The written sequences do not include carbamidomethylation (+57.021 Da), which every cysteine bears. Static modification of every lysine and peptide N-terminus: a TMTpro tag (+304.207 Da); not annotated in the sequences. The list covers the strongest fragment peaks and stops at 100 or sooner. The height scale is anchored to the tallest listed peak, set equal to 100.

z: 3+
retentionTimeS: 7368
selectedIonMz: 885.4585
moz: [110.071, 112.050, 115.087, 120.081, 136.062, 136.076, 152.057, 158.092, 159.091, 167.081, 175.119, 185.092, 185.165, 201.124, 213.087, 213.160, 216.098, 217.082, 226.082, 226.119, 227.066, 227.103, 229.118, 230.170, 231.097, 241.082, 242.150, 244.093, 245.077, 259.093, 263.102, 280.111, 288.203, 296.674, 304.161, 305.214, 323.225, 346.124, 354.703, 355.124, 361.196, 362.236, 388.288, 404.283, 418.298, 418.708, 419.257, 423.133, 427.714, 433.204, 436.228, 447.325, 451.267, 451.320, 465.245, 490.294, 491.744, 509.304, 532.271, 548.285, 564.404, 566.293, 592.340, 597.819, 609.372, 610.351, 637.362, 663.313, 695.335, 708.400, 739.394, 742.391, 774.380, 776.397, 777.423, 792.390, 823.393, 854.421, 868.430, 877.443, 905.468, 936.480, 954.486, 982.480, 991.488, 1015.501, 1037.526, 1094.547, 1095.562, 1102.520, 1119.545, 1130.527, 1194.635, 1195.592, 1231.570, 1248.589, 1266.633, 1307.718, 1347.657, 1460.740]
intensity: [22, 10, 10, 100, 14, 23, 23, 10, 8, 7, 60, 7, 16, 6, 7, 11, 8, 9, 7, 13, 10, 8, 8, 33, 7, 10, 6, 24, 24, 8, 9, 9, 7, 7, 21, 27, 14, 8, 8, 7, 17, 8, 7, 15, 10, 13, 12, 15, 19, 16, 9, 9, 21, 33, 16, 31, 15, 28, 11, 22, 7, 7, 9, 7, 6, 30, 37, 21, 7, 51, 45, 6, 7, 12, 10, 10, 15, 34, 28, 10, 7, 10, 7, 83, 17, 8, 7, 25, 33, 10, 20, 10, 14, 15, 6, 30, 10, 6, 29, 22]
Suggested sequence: GFTEDQLVLVEQNTLMVEER - 99%
Modifications: only the fixed ones
Chemical formula: C109[13C]7H189N27[15N]2O39S
Theoretical neutral mass: 2653.3594 Da
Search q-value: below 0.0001
Protein: Syntaxin-16 (STX16, O14662)
Location: 217-236
Measured neutral mass: 2653.354 Da
Order taken from the database: none
Fragment matches:
imm F: 120.081
y1-NH3+: 158.092
y1+: 175.119
LV-CO internal: 185.165
VE-CO internal: 201.124
TE-H2O internal: 213.087
LV internal: 213.160
NT internal: 216.098
ED-CO internal: 217.082
ED-H2O internal: 227.066
VE internal: 229.118
TE internal: 231.097
EE-H2O internal: 241.082
QL internal: 242.150
DQ internal: 244.093
ED internal: 245.077
EE internal: 259.093
y2+: 304.161
tag ion: 305.214
TED internal: 346.124
b1+: 362.236
y3+: 433.204
b2+: 509.304
y4+: 532.271
b3-H2O+: 592.340
b3+: 610.351
y5+: 663.313
b4+: 739.394
y6+: 776.397
b5+: 854.421
y7+: 877.443
a6+: 954.486
b6+: 982.480
y8+: 991.488
b7+: 1095.562
y9-NH3+: 1102.520
y9+: 1119.545
b8+: 1194.635
y10-NH3+: 1231.570
y10+: 1248.589
b9+: 1307.718
y11+: 1347.657
y12+: 1460.740

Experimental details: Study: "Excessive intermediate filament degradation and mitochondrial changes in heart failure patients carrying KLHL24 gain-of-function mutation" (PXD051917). The sample comes from Homo sapiens. The digest was prepared with trypsin. MS instrument: Orbitrap Exploris 480 | fragmentation: HCD.